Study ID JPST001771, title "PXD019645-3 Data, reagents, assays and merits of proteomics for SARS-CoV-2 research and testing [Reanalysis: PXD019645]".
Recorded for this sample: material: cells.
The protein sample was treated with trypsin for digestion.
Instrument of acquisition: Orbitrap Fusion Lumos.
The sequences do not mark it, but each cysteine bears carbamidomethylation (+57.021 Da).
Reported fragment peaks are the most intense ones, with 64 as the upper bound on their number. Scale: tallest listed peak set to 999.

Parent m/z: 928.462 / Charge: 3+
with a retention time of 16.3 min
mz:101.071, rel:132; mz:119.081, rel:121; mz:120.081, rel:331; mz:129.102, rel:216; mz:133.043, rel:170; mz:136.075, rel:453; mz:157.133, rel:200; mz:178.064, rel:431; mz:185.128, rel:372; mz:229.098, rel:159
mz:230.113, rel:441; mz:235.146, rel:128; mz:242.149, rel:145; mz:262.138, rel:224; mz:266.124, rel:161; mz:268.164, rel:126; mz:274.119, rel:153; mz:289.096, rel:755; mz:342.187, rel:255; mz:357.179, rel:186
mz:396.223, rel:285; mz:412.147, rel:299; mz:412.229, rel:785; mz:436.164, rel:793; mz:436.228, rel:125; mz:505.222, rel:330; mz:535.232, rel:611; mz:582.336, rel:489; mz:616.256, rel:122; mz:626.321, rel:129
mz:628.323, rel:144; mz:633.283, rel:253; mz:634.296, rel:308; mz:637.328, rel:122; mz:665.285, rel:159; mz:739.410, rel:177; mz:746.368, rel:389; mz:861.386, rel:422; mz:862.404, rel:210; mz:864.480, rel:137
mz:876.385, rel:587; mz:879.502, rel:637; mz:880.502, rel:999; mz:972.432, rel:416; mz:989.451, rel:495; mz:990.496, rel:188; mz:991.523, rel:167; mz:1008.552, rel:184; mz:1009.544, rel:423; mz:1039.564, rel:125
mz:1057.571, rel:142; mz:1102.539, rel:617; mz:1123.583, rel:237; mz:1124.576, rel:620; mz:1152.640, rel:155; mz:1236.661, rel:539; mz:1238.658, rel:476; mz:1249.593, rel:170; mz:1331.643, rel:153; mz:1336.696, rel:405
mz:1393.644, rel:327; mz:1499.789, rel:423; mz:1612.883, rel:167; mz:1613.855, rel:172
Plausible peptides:
#1 CQFVVKPMLSTVGSFLQDLQNEDK, secure, 99%
Elemental formula: C122H195N31O39S2
Monoisotopic mass: 2782.3670 Da
Share of listed intensity explained: 39%
Backbone bonds with an ion: 14 of 23
Neutral mass: 2782.364 Da
Identified fragments:
101.071	immonium Q
120.081	immonium F
129.102	y1-H2O
133.043	a1
262.138	y2
289.096	b2
342.187	internal PML
357.179	internal LQD
436.164	b3
505.222	y4
535.232	b4
616.256	y5-NH3
633.283	y5
634.296	b5
637.328	b11-H2O^2
746.368	y6
861.386	y7
972.432	y8-NH3
989.451	y8
990.496	b8
1102.539	y9
1249.593	y10
1393.644	y12